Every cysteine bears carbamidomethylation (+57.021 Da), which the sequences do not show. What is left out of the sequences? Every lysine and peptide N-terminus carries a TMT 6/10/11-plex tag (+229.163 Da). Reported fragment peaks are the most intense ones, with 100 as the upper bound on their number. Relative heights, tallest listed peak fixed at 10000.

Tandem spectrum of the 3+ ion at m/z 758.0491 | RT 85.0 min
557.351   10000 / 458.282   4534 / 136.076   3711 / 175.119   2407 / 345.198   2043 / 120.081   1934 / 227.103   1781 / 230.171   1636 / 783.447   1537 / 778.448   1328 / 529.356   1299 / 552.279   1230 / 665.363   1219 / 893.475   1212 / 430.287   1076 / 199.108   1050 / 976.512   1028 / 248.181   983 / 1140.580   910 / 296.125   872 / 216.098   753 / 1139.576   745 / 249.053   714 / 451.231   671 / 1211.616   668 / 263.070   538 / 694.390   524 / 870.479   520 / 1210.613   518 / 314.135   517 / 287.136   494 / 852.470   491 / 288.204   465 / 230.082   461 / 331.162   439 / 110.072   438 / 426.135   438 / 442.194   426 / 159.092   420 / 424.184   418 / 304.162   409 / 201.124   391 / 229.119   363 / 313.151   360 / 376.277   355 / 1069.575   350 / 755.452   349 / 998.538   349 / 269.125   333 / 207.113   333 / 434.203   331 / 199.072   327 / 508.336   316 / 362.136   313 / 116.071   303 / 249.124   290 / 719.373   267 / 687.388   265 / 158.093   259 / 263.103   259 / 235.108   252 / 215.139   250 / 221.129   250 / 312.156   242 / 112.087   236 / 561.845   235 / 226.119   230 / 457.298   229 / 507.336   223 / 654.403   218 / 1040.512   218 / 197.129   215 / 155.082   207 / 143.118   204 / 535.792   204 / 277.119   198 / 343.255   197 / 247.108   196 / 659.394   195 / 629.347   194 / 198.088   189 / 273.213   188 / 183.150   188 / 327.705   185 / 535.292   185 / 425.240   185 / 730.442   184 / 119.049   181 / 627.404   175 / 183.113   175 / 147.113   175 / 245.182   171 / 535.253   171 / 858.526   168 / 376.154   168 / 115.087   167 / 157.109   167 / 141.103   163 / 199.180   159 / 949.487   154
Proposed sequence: DLVPESQAYM[Oxidation]DLLTFER
Match probability: 99%
Molecular formula: C98[13C]4H159N22[15N]O33S; Monoisotopic mass: 2271.1296 Da; Matched intensity: 80%; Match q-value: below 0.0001; Organism: Drosophila melanogaster; Precursor neutral mass: 2271.125 Da
Assigned peaks: 112.09 -> imm R-NH3, 120.08 -> imm F, 136.08 -> imm Y, 157.11 -> y(1)-H2O, 158.09 -> y(1)-NH3, 175.12 -> y(1), 197.13 -> int VP, 198.09 -> int SQ-H2O, 199.11 -> int PE-CO, 201.12 -> int DL-CO, 207.11 -> int AY-CO, 215.14 -> int LT, 216.10 -> int SQ, 221.13 -> int TF-CO, 226.12 -> y(3)++, 227.10 -> int PE, 229.12 -> int DL, 230.17 -> cleaved tag, 235.11 -> int AY, 249.12 -> int TF, 263.07 -> int M[Oxidation]D, 277.12 -> int FE, 287.14 -> y(2)-NH3, 296.13 -> int PES-H2O, 304.16 -> y(2), 314.14 -> int PES, 345.20 -> b(1), 376.15 -> int M[Oxidation]DL, 426.14 -> int YM[Oxidation]D, 430.29 -> a(2), 434.20 -> y(3)-NH3, 442.19 -> int PESQ, 451.23 -> y(3), 458.28 -> b(2), 529.36 -> a(3), 535.25 -> y(4)-NH3, 552.28 -> y(4), 557.35 -> b(3), 654.40 -> b(4), 665.36 -> y(5), 755.45 -> a(5), 778.45 -> y(6), 783.45 -> b(5), 852.47 -> b(6)-H2O, 870.48 -> b(6), 893.48 -> y(7), 976.51 -> y(8)-CH4SO, 998.54 -> b(7), 1040.51 -> y(8), 1069.58 -> b(8), 1139.58 -> y(9)-CH4SO, 1140.58 -> y(9)-CH4SO 13C, 1210.61 -> y(10)-CH4SO, 1211.62 -> y(10)-CH4SO 13C

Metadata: Derived from Drosophila melanogaster. Sample details: extract: iPOND streptavidin pull-down of EdU-labelled nascent chromatin; multiplexed conditions: EdU pulse and thymidine chase replicates. Digested with trypsin. Fragmentation mode: HCD.